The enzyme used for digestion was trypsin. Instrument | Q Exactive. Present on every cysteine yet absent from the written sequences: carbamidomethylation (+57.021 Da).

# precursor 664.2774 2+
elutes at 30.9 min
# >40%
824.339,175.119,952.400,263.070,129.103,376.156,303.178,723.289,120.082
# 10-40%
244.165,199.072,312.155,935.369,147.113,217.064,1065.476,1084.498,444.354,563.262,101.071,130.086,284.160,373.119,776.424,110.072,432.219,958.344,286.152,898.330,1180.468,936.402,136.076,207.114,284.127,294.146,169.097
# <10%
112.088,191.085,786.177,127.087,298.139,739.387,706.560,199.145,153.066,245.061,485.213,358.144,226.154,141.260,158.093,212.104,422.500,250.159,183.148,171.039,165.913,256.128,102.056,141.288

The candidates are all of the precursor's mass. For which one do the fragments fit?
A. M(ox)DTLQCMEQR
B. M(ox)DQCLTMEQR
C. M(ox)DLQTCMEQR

Choose C, M(ox)DLQTCMEQR.

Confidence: secure
Ion assignments:
824.34: y6
175.12: y1
952.40: y7
263.07: b2
376.16: b3
303.18: y2
723.29: y5
199.07: b2-CH4SO
312.16: b3-CH4SO
935.37: y7-NH3
1065.48: y8
563.26: y4
101.07: imm Q
432.22: y3
286.15: y2-NH3
112.09: imm R-NH3
245.06: b2-H2O
358.14: b3-H2O
158.09: y1-NH3
102.06: imm E